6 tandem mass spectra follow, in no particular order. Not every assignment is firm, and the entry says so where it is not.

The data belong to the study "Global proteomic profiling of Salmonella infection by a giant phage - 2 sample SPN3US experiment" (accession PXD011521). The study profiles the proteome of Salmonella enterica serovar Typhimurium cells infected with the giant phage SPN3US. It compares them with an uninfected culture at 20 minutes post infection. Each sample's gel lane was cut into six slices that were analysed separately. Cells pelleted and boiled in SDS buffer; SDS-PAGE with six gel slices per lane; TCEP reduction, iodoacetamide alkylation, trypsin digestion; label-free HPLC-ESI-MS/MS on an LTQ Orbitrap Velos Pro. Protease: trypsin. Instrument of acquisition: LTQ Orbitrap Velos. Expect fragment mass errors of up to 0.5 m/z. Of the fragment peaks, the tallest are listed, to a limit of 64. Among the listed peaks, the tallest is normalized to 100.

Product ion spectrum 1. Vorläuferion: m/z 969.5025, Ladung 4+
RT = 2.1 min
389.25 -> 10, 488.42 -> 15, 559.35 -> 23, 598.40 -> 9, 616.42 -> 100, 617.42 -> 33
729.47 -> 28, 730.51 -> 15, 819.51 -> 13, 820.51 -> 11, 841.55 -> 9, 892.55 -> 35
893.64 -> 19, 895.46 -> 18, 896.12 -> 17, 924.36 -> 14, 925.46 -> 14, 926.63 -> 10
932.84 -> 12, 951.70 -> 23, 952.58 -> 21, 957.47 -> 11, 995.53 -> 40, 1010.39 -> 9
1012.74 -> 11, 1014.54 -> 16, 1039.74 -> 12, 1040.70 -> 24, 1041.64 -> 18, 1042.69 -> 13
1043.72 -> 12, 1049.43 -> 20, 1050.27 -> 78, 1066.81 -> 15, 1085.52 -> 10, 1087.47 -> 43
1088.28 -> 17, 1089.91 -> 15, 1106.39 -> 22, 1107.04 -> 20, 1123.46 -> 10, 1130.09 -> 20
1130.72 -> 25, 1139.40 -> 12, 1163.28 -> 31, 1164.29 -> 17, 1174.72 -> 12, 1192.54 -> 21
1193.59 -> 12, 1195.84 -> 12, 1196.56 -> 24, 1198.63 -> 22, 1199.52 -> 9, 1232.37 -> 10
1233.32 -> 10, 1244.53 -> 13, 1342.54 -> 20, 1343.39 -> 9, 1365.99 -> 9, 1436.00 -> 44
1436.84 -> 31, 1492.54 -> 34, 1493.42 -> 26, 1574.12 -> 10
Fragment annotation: 389.25 y3 +VDR | 488.42 y4 +V | 559.35 y5 +A | 616.42 y6 +G | 729.47 y7 +L | 892.55 y8 +Y | 896.12 y17^2+ | 1010.39 y19^2+ +VE | 1066.81 y20^2+ +L | 1123.46 y21^2+ +I | 1244.53 y23^2+ +NQ | 1342.54 y25^2+ +PV | 895.46 y25^3+ | 995.53 y28^3+ +N(deam)GQ | 1192.54 b11 | 1436.00 b27^2+ | 1574.12 b29^2+ +LY | 598.40 y6-H2O | 1492.54 y28^2+ or b28^2+ | 617.42 y6 M+1 | 730.51 y7 M+1 | 893.64 y8 M+1 | 1193.59 b11 M+1
Proposed sequence: LVTYQTDAN(deam)GQPVNQILVEAATDIGKELYLGAVVDR
Confidence: 0.40
Other possibilities: LVTYQ(deam)TDANGQPVNQILVEAATDIGKELYLGAVVDR - 0.15; LVTYQTDANGQ(deam)PVNQILVEAATDIGKELYLGAVVDR - 0.05; other - 0.40

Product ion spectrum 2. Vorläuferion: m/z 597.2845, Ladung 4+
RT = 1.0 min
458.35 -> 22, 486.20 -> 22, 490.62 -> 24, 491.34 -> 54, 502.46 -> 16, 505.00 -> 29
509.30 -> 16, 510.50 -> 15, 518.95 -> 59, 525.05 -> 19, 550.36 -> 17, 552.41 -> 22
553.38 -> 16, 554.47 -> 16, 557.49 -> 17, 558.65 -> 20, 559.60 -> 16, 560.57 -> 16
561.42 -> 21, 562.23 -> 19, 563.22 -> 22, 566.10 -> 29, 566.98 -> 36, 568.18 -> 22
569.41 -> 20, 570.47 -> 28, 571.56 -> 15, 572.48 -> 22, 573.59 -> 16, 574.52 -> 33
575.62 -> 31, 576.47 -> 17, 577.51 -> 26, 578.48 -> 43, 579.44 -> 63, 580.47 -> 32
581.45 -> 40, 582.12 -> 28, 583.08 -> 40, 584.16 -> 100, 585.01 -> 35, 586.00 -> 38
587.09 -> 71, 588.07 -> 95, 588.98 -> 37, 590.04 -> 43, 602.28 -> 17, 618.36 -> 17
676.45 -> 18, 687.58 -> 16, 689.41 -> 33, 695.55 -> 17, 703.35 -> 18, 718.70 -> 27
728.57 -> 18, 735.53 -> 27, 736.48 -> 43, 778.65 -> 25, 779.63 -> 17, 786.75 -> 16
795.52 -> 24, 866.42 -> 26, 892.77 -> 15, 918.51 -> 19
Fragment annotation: none
Proposed sequence: unknown

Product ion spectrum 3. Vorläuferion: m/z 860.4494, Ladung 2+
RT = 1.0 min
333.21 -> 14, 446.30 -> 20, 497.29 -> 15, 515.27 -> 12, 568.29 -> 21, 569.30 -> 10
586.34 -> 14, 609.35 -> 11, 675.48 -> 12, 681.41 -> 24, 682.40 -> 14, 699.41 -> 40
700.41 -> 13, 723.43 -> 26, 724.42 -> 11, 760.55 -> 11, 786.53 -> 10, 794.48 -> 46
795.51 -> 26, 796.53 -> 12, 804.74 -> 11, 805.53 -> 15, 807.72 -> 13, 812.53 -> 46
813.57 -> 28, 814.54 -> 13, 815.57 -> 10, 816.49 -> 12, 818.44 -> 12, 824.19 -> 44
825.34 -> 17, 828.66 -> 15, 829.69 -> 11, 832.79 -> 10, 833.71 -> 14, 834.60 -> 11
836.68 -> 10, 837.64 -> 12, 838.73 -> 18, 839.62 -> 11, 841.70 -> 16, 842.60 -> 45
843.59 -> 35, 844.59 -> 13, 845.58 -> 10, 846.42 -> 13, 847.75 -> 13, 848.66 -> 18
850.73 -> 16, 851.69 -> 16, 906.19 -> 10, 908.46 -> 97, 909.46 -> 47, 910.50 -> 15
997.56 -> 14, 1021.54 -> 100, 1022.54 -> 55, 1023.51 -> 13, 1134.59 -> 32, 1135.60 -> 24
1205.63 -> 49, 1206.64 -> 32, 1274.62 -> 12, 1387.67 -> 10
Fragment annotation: 333.21 y3 +ASR | 446.30 y4 +I | 609.35 y5 +Y | 723.43 y6 +N | 794.48 y7 +A | 908.46 y8 +N | 1021.54 y9 +L | 1134.59 y10 +I | 1205.63 y11 +A | 515.27 b5 | 586.34 b6 +A | 699.41 b7 +I | 812.53 b8 +L | 997.56 b10 +NA | 1274.62 b12 +NY | 1387.67 b13 +I | 497.29 b5-H2O | 568.29 b6-H2O | 681.41 b7-H2O | 851.69 parent-H2O^2+ | 700.41 b7 M+1 | 724.42 y6 M+1 | 795.51 y7 M+1 | 813.57 b8 M+1 | 909.46 y8 M+1 | 1022.54 y9 M+1 | 1135.60 y10 M+1 | 1206.64 y11 M+1
Proposed sequence: QASQ(deam)VAILNANYIASR
Confidence: 0.75
Other possibilities: Q(deam)ASQVAILNANYIASR - 0.15

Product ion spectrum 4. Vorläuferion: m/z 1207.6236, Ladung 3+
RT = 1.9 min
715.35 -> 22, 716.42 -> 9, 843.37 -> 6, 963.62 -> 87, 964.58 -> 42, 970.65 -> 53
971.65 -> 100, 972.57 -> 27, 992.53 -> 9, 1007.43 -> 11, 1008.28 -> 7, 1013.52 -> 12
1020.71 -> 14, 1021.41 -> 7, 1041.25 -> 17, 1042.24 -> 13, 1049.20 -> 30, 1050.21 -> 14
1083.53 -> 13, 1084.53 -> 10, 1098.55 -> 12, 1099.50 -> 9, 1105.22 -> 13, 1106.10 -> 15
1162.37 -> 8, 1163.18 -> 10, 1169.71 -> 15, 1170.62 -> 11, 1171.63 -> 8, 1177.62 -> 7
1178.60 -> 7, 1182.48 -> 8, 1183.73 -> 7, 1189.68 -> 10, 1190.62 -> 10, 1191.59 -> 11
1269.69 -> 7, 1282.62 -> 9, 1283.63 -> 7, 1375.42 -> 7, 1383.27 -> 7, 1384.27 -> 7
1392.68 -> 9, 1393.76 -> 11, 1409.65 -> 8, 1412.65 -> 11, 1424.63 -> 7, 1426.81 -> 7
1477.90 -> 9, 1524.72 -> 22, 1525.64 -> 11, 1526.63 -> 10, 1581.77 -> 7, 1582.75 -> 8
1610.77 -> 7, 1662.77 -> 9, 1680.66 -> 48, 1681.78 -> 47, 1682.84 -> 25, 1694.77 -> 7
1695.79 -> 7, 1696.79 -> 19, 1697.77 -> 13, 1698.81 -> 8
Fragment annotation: 715.35 y6 | 1083.53 y10 | 1269.69 y12 +AD | 1681.78 y16 | 963.62 y18^2+ +PF | 1105.22 y21^2+ +LGI | 1383.27 y27^2+ | 1098.55 b11 | 1282.62 b13 +AL | 1524.72 b15 +EL | 1581.77 b16 +G | 1694.77 b17 +I | 1013.52 b20^2+ +PFS | 1409.65 y28-H2O^2+ | 1393.76 b14-H2O | 1169.71 y22^2+ or b12 | 716.42 y6 M+1 | 1084.53 y10 M+1 | 1099.50 b11 M+1 | 1283.63 b13 M+1 | 1525.64 b15 M+1 | 1582.75 b16 M+1 | 1682.84 y16 M+1 | 1695.79 b17 M+1
Proposed sequence: IIDTLIDAGADALELGIPFSDPLADGPTIQNANLR at M+1
Confidence: 0.40
Other possibilities: IIDTLIDAGADALELGIPFSDPLADGPTIQN(deam)ANLR - 0.05; IIDTLIDAGADALELGIPFSDPLADGPTIQ(deam)NANLR - 0.05; other - 0.50

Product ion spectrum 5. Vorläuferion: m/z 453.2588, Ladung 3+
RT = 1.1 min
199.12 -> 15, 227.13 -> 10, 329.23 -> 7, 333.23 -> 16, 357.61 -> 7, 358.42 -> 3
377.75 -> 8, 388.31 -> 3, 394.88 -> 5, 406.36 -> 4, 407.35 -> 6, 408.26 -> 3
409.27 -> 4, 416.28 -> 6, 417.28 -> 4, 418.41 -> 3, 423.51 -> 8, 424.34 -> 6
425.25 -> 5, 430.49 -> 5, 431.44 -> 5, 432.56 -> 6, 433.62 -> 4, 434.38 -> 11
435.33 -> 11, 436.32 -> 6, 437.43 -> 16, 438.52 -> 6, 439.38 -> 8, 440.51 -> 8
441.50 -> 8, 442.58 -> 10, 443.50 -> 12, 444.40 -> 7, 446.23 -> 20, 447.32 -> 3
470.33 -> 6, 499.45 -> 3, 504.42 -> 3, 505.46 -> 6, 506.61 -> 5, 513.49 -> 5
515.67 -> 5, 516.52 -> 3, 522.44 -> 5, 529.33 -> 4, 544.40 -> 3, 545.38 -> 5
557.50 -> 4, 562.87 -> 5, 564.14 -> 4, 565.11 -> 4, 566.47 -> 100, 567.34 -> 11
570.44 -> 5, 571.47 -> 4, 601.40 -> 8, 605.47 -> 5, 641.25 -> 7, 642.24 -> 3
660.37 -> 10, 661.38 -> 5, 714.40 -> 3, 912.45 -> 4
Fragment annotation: 333.23 y3 +ASR | 446.23 y4 +L | 545.38 y5 +V | 660.37 y6 +D | 566.47 y10^2+ | 227.13 b2 +(+26)-SL | 570.44 b5 +TEI | 912.45 b8 +KDV | 199.12 a2 | 442.58 y8-H2O^2+ or y8-NH3^2+ | 447.32 y4 M+1 | 661.38 y6 M+1
Proposed sequence: (+26)-SLTEIKDVLASR
Confidence: 0.75
Other possibilities: other - 0.25

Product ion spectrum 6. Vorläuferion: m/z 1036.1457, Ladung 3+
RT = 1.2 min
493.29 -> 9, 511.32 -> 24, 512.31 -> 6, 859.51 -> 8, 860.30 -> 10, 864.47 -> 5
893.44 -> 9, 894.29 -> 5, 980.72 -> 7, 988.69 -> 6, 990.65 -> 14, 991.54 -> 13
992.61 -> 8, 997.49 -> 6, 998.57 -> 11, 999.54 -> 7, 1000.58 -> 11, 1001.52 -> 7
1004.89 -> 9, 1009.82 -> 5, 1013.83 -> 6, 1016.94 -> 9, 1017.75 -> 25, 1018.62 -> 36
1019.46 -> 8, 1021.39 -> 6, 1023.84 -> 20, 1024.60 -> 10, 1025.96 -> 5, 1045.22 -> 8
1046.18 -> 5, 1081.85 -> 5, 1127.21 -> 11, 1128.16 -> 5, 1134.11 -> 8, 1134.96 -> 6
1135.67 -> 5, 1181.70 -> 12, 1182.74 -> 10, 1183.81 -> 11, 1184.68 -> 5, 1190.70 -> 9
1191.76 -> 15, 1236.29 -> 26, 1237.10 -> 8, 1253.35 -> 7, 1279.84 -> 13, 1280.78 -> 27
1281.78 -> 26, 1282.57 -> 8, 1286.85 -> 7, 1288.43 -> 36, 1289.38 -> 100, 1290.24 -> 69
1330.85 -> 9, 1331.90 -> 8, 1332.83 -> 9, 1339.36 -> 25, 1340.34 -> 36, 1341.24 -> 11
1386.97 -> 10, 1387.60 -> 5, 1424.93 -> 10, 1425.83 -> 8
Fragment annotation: none
Proposed sequence: no reliable match